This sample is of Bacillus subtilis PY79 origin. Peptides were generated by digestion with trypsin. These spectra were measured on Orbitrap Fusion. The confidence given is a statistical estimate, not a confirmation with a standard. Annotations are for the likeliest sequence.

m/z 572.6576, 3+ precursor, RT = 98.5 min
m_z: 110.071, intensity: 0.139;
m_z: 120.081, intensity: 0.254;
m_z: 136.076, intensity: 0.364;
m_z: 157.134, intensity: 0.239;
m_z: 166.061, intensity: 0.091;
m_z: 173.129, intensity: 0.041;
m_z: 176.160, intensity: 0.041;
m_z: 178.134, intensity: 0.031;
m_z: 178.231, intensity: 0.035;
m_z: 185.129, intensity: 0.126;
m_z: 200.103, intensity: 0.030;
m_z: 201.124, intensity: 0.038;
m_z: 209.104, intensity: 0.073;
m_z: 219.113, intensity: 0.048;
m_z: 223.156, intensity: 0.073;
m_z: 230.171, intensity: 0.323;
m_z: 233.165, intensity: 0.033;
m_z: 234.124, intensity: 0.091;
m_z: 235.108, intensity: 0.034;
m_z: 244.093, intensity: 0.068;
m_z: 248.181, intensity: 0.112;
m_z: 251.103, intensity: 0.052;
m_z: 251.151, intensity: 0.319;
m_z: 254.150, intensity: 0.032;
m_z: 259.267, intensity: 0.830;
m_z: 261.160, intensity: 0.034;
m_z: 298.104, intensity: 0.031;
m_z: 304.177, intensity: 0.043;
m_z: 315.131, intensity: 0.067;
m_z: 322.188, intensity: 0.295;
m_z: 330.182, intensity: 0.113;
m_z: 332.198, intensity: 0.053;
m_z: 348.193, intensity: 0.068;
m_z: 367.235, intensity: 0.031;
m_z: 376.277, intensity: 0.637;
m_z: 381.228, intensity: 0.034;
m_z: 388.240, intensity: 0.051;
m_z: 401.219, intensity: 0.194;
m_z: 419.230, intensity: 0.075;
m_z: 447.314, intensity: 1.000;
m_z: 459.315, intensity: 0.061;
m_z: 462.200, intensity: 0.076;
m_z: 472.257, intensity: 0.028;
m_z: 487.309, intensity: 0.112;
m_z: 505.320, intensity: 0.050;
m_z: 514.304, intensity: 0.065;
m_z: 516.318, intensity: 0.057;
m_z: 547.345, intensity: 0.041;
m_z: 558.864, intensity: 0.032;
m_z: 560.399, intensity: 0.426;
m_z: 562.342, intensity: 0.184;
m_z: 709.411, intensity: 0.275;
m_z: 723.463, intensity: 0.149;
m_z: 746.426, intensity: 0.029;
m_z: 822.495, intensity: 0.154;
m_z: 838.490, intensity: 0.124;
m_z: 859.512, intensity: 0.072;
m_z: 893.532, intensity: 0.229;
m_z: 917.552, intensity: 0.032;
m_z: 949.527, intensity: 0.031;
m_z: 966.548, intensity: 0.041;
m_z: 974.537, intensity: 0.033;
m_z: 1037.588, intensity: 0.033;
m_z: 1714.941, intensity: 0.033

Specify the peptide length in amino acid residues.
Number of residues: 13.

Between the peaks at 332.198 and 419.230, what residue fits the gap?
The interval measures 87.032 and matches serine (S), residue mass 87.032.

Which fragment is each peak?
y2 447.31
y1 376.28
y3 560.40
Y immonium 136.08
whole tag 230.17
F immonium 120.08
a2 157.13
b4-H2O 401.22
y4 723.46
b2 185.13
y5 838.49
int LFS-H2O 330.18
int FAQD 462.20
b4 419.23
int LFS 348.19
int QD 244.09
int AQD 315.13
b5-H2O 514.30
b3 332.20
int FA 219.11
int SI-CO 173.13
y6 966.55
int SI 201.12
int FS 235.11
int LF 261.16
y7 1037.59
int LF-CO 233.17
y6-NH3 949.53
int AQ 200.10

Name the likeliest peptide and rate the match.
ALFSIFAQDYLAK(+229.16)
Match probability: 0.99

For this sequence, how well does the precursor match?
The theoretical m/z is 572.6572, which gives an error of +0.7 ppm.

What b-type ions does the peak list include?
b2, b3 and b4.